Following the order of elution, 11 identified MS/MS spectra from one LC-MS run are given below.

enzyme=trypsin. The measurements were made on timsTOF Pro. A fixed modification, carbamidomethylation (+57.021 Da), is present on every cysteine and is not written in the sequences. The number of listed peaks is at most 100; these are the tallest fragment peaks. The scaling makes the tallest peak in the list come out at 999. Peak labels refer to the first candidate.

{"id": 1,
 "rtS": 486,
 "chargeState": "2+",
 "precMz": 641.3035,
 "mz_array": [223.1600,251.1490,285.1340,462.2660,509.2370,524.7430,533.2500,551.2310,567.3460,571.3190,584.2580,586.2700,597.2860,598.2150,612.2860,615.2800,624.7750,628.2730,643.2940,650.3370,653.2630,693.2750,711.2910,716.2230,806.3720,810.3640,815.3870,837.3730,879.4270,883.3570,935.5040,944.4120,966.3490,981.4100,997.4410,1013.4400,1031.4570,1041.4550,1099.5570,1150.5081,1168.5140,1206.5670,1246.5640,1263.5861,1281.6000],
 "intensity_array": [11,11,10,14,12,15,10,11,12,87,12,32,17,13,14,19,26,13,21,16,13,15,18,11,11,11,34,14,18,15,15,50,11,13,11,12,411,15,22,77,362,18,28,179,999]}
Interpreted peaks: 571.32: y5 | 815.39: y7 | 1031.46: y9 | 1168.51: y10 | 251.15: b2 | 711.29: b6 | 1206.57: b10 | 1013.44: y9-18 | 1150.51: y10-18 | 693.28: b6-18 | 1281.60: parent
Putative peptide: IHSEEDERPIG
Estimated confidence: 0.99
Elemental formula: C53H84N16O21 | Matched intensity: 74%

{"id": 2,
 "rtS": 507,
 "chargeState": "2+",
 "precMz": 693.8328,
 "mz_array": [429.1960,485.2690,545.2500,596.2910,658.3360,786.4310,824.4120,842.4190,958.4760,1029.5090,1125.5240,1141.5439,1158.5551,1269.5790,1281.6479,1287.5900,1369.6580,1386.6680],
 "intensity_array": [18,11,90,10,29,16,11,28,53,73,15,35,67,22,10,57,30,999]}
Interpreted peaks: 545.25: y5 | 658.34: y6 | 786.43: y7 | 958.48: y9 | 1029.51: y10 | 1158.56: y11 | 1287.59: y12 | 429.20: b4 | 842.42: b8 | 1125.52: b11 | 1141.54: y11-17 | 1269.58: y12-18 | 824.41: b8-18 | 1386.67: parent
Putative peptide: VEEAGDKLPADDK
Estimated confidence: 0.99
Elemental formula: C58H95N15O24 | Matched intensity: 96%

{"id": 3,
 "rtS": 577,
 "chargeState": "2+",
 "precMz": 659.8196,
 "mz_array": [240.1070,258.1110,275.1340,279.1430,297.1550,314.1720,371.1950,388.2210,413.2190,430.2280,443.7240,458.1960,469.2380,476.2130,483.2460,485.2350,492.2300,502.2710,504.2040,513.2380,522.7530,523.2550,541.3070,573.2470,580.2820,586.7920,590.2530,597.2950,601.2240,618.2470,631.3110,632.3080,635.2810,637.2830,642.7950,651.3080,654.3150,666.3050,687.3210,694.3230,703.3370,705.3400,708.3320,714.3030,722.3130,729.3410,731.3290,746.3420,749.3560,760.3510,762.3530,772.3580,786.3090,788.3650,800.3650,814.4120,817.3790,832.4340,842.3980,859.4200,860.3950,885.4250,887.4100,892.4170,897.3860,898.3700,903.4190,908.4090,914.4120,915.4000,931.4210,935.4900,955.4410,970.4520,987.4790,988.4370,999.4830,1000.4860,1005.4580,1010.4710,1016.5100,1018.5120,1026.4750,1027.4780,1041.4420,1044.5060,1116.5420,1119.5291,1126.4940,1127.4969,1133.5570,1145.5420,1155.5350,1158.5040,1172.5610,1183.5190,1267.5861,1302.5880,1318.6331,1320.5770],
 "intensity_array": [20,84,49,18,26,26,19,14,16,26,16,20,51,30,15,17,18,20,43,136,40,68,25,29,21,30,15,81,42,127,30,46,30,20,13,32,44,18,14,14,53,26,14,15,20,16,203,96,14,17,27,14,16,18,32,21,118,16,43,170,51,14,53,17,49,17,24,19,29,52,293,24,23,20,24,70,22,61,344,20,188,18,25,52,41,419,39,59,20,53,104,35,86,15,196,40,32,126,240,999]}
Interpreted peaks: 275.13: y2 | 388.22: y3 | 908.41: y8 | 1005.46: y9 | 1133.56: y10 | 631.31: y11^2 | 597.30: b6 | 654.32: b7 | 817.38: b8 | 931.42: b9 | 1044.51: b10 | 522.75: b10^2 | 1172.56: b11 | 586.79: b11^2 | 258.11: y2-17 | 371.20: y3-17 | 485.24: y4-17 | 988.44: y9-17 | 1116.54: y10-17 | 297.16: b3-17 | 637.28: b7-17 | 800.37: b8-17 | 914.41: b9-17 | 1027.48: b10-17 | 1155.54: b11-17 | 1016.51: a10 | 651.31: parent-17^2 | 1318.63: parent | 504.20: int(PGEGY) | 618.25: int(PGEGYN)
Putative peptide: GQKPGEGYNIQQ
Estimated confidence: 0.99
Elemental formula: C56H87N17O20 | Matched intensity: 45%

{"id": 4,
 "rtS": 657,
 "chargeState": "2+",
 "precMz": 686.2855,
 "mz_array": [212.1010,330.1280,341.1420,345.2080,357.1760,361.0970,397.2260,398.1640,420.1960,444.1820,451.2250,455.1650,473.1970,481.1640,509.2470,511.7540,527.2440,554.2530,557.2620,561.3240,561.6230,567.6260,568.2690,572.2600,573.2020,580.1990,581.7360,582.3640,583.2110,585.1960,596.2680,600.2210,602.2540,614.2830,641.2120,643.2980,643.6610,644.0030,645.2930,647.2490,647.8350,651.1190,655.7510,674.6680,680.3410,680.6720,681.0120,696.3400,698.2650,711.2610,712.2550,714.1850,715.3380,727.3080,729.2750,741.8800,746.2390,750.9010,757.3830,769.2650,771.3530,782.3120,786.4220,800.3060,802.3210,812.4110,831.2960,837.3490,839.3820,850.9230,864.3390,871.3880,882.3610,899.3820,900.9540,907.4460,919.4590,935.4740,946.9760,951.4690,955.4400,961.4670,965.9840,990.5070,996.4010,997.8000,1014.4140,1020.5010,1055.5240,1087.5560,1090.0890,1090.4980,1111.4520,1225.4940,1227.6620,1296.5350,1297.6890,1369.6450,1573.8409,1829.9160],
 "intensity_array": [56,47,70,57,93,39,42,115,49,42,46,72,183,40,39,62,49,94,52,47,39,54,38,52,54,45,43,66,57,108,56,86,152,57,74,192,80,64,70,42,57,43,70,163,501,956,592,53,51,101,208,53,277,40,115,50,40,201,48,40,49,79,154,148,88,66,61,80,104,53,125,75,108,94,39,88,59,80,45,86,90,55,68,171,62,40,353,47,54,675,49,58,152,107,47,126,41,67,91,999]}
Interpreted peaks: 473.20: y5 | 572.26: y6 | 643.30: y7 | 771.35: y9 | 729.28: b9 | 800.31: b10 | 899.38: b11 | 1014.41: b12 | 1111.45: b13 | 1225.49: b14 | 1296.54: b15 | 341.14: y4-17 | 554.25: y6-18 | 583.21: b7-18 | 641.21: b8-17 | 711.26: b9-18 | 712.26: b9-17 | 782.31: b10-18 | 882.36: b11-17 | 996.40: b12-18 | 357.18: int(AAVD) | 398.16: int(DPNA)
Putative peptide: GGDNAGEGAAVDPNAG
Estimated confidence: 0.99
Elemental formula: C53H82N18O25 | Matched intensity: 23%

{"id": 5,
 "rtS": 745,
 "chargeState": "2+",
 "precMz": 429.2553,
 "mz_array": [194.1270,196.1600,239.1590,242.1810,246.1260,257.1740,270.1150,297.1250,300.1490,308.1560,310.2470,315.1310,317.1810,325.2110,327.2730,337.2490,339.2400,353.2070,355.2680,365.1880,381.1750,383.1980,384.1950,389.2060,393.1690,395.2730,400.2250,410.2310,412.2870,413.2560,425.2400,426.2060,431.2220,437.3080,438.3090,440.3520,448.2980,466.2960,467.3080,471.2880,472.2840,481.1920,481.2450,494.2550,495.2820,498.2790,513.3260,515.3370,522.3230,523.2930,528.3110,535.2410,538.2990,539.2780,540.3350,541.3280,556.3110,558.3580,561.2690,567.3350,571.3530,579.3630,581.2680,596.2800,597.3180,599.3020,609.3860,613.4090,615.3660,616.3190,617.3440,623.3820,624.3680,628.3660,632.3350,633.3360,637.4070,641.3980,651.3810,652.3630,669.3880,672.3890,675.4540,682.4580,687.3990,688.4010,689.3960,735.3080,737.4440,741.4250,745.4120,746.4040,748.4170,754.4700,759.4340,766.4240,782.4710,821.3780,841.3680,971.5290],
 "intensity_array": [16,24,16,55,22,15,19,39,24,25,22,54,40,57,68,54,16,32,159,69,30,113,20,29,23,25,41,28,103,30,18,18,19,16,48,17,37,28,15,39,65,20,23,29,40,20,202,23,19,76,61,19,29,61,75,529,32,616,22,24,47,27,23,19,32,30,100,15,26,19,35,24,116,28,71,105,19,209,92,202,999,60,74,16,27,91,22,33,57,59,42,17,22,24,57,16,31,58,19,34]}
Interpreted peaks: 317.18: y3 | 616.32: y6 | 242.18: b2 | 355.27: b3 | 412.29: b4 | 541.33: b5 | 669.39: b6 | 782.47: b7 | 300.15: y3-17 | 599.30: y6-17 | 395.27: b4-17 | 651.38: b6-18 | 652.36: b6-17 | 327.27: a3
Putative peptide: KIIGEQLG
Estimated confidence: 0.98
Elemental formula: C38H68N10O12 | Matched intensity: 37%

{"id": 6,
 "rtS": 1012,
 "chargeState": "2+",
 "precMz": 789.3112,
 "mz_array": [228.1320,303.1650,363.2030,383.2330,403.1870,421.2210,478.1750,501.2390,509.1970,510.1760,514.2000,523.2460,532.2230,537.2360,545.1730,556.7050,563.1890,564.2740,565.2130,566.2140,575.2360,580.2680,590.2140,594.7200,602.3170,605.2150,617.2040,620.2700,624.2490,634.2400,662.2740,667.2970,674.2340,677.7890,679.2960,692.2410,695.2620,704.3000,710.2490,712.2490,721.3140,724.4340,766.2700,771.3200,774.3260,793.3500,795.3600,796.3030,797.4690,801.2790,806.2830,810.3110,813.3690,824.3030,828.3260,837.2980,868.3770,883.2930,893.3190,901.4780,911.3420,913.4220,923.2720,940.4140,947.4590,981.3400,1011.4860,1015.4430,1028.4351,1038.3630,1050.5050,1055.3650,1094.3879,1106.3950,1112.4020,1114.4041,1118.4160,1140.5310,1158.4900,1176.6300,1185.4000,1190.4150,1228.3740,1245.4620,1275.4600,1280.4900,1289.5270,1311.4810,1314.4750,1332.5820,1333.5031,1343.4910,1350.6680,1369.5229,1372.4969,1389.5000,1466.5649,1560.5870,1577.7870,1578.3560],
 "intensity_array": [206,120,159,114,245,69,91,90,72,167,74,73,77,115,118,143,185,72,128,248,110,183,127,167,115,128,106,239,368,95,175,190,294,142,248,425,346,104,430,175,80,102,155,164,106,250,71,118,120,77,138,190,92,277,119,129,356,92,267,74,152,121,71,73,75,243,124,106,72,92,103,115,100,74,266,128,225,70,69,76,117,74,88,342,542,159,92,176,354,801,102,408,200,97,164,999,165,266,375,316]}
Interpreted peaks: 303.17: y4 | 523.25: y6 | 580.27: y7 | 667.30: y8 | 868.38: y11 | 1015.44: y12 | 1289.53: y15 | 563.19: b7 | 710.25: b8 | 824.30: b10 | 911.34: b11 | 1055.37: b13 | 1112.40: b14 | 1275.46: b15 | 1389.50: b17 | 228.13: y3-18 | 793.35: y10-18 | 545.17: b7-18 | 692.24: b8-18 | 806.28: b10-18 | 893.32: b11-18 | 1094.39: b14-18 | 1314.48: b16-18 | 796.30: a10
Putative peptide: GSSGGGCFGGSSGGYGGLG
Estimated confidence: 0.99
Elemental formula: C63H92N20O26S | Matched intensity: 34% | From protein: Keratin, type I cytoskeletal 10 (KRT10, P13645)

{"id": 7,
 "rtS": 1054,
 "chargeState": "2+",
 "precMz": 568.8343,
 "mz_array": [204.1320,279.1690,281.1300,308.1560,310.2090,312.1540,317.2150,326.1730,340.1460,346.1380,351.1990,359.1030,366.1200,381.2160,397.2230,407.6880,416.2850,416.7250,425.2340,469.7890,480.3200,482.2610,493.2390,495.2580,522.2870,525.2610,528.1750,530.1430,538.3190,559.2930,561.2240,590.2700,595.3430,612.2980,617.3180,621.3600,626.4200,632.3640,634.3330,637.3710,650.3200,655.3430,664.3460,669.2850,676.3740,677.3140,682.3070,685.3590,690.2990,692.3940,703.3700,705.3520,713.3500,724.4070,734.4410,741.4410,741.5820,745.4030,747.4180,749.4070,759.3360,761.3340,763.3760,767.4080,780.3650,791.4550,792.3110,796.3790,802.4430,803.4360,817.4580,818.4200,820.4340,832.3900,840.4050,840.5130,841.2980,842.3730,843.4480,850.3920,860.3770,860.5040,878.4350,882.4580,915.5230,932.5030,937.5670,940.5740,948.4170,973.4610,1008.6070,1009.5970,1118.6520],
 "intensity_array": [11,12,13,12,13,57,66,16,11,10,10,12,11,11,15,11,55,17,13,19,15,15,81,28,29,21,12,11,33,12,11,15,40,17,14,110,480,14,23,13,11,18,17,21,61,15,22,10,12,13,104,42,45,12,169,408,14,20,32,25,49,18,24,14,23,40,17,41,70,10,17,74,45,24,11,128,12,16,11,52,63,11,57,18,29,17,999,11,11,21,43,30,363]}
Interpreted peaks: 204.13: y2 | 317.22: y3 | 416.29: y4 | 626.42: y6 | 741.44: y7 | 840.51: y8 | 937.57: y9 | 1008.61: y10 | 724.41: y7-17 | 493.24: b5-18 | 703.37: b7-18 | 802.44: b8-18 | 803.44: b8-17 | 915.52: b9-18 | 310.21: int(PIV) | 312.15: int(PVD) | 425.23: int(VDPI) | 522.29: int(PVDPI) | 621.36: int(PVDPIV)
Putative peptide: QAPVDPIVLGK
Estimated confidence: 0.99
Elemental formula: C52H89N13O15 | Matched intensity: 56%

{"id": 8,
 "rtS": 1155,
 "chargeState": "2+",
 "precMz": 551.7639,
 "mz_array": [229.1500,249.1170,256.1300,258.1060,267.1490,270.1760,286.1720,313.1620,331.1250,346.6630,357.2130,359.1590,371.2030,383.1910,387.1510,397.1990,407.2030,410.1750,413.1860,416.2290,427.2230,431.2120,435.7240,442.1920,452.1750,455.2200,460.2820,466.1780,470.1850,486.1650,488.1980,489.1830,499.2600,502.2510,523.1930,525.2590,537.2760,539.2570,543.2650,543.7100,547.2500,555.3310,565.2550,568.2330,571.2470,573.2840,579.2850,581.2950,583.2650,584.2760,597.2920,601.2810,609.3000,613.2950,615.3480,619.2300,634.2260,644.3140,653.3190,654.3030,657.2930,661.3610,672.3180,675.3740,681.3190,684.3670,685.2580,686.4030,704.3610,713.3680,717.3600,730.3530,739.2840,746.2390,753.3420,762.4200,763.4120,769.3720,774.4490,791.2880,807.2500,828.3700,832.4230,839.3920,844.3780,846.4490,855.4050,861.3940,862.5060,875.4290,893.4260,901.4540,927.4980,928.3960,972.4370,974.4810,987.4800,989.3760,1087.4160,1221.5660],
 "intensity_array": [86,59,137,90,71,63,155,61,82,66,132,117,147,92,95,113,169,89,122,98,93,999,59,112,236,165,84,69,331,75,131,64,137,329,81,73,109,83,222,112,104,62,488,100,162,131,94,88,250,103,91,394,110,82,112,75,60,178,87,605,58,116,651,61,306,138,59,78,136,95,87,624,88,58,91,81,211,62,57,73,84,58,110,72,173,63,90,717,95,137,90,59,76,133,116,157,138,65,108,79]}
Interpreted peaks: 431.21: y4 | 502.25: y5 | 387.15: b4 | 488.20: b5 | 601.28: b6 | 672.32: b7 | 769.37: b8 | 470.19: b5-18 | 654.30: b7-18 | 573.28: a6 | 256.13: int(APS) | 258.11: int(GEA) | 357.21: int(ATLA)
Putative peptide: EGEATLAPSLD
Estimated confidence: 0.99
Elemental formula: C46H75N11O20 | Matched intensity: 28%

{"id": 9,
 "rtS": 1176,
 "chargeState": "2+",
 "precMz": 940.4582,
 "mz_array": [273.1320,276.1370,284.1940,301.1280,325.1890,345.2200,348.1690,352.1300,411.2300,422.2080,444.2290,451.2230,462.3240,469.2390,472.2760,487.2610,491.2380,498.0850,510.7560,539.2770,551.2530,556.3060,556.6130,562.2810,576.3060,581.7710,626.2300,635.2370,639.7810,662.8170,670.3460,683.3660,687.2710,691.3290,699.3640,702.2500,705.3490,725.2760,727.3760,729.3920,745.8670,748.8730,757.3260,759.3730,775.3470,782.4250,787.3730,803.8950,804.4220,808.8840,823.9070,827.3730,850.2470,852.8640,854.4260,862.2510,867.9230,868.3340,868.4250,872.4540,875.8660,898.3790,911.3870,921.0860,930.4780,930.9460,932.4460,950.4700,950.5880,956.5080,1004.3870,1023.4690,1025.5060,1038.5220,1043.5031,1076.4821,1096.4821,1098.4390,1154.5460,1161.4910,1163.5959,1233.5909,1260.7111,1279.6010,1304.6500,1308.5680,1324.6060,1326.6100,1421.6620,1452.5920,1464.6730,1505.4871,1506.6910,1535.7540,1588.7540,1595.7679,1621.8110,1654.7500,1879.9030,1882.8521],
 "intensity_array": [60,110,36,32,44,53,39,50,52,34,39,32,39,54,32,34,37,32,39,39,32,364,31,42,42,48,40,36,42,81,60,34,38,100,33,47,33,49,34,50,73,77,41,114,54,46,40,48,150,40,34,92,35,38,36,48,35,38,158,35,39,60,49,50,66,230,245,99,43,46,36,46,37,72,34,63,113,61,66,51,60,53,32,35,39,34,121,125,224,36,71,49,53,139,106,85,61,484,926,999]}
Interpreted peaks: 556.31: y5 | 670.35: y6 | 727.38: y7 | 1076.48: y10 | 827.37: y15^2 | 705.35: b6 | 804.42: b7 | 1038.52: b9 | 1324.61: b12 | 662.82: b12^2 | 1421.66: b13 | 539.28: y5-17 | 510.76: b9-18^2 | 759.37: b14-17^2 | 1588.75: b15-17 | 1879.90: parent
Putative peptide: LLPEHDVAYDGNPLAQQ
Estimated confidence: 0.99
Elemental formula: C83H126N22O28 | Matched intensity: 29%

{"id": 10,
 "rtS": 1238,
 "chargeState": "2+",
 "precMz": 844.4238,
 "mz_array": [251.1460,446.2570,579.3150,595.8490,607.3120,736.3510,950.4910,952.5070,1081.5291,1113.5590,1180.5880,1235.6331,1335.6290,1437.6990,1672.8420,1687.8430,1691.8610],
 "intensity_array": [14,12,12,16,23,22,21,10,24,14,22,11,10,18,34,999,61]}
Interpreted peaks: 446.26: y4 | 952.51: y8 | 1081.53: y9 | 1180.59: y10 | 1437.70: y12 | 251.15: b2 | 607.31: b5 | 736.35: b6 | 950.49: b8 | 1113.56: b9 | 579.32: a5 | 1687.84: parent
Putative peptide: HIEQVETLYEELGK
Estimated confidence: 0.90
Elemental formula: C75H118N18O26 | Matched intensity: 90%

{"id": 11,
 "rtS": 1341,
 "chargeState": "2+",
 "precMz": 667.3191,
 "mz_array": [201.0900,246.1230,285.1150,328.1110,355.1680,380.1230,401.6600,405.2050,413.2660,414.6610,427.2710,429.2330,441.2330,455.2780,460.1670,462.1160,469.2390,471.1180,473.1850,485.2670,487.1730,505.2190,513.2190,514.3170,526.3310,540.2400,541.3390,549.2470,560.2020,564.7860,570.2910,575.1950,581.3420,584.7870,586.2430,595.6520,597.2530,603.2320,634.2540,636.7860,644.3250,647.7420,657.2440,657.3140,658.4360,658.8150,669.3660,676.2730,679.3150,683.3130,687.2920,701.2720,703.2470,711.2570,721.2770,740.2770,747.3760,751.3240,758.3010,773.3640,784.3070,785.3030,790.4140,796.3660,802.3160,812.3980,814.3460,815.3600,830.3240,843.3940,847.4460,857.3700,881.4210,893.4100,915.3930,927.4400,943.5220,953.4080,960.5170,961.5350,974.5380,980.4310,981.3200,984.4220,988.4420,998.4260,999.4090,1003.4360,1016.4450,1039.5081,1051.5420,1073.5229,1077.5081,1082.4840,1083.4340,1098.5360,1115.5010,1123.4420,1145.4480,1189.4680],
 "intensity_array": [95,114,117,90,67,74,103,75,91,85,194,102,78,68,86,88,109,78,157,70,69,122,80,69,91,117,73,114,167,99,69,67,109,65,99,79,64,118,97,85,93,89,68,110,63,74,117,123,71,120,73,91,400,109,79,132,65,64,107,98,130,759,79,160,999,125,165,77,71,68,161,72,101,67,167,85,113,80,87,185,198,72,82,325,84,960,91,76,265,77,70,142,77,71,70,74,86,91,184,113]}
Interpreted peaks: 460.17: b4 | 575.20: b5 | 703.25: b6 | 802.32: b7 | 915.39: b8 | 1016.45: b9 | 1115.50: b10 | 514.32: y5-18 | 784.31: b7-18 | 785.30: b7-17 | 998.43: b9-18 | 999.41: b9-17 | 658.82: parent-17^2 | 487.17: int(DQDQ)
Putative peptide: TDDQDQVITVLS
Estimated confidence: 0.98
Elemental formula: C55H92N14O24 | Matched intensity: 33% | From protein: Methyl-accepting chemotaxis protein McpR, putative (CC_2810, Q9A4M0)